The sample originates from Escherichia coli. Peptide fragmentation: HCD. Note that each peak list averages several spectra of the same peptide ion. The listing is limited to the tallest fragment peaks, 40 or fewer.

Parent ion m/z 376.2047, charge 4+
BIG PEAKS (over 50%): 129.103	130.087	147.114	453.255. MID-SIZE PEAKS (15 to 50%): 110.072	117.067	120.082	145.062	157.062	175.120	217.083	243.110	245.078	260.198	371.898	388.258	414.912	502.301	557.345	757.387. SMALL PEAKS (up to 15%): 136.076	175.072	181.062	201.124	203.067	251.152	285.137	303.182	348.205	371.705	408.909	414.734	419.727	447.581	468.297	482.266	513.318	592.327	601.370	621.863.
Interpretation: GSDELRDKVNGALK
P(correct): 99%
Not ruled out: n/a
Monoisotopic mass: 1500.7896 Da | Explained intensity: 72% | Backbone bonds with an ion: 9 of 13
Peak annotations:
117.07,a2+
129.10,y1-H2O+
130.09,y1-NH3+
145.06,b2+
147.11,y1+
175.07,internal-SD-CO
203.07,internal-SD
217.08,internal-DE-CO
243.11,internal-NGA
245.08,internal-DE
260.20,y2+
371.71,parent-H2O++++
371.90,y10+++
388.26,y4+
414.91,y11+++
453.26,y12+++
482.27,y13+++
502.30,y5+
513.32,internal-LRDK
557.35,y10++
601.37,y6+
621.86,y11++